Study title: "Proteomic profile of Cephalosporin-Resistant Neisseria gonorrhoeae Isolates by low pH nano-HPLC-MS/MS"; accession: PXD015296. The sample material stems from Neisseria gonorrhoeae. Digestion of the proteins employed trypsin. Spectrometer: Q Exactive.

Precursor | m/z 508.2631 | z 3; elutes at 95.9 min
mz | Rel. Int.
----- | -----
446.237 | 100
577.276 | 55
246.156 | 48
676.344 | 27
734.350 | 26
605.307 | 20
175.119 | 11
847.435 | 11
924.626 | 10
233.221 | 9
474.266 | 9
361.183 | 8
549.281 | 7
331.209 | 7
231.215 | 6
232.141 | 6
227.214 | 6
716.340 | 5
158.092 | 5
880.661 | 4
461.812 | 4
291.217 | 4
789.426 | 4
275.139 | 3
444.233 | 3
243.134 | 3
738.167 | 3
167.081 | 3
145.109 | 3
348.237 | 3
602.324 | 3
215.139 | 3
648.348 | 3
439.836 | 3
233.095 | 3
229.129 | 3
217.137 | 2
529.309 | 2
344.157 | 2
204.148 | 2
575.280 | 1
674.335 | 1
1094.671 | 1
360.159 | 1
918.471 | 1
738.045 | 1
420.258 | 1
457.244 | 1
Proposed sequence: [iTRAQ4plex]-SVDMVIEMLDAR
Certainty: 0.99
PTMs: an iTRAQ 4-plex tag on the N-terminus | Theoretical neutral mass: 1521.7653 Da | Backbone bonds with an ion: 11 of 11 | Order not shown by the fragments: none
Peak assignments:
175.119  y1 +R
246.156  y2 +A
361.183  y3 +D
474.266  y4 +L
605.307  y5 +M
734.350  y6 +E
847.435  y7 +I
232.141  b1 +[iTRAQ4plex]-S
331.209  b2 +V
446.237  b3 +D
577.276  b4 +M
676.344  b5 +V
789.426  b6 +I
918.471  b7 +E
158.092  y1-NH3
229.129  y2-NH3
344.157  y3-NH3
457.244  y4-NH3
716.340  y6-H2O
204.148  a1
549.281  a4
648.348  a5
215.139  int. IE-CO
243.134  int. IE
360.159  int. MLD
145.109  intact tag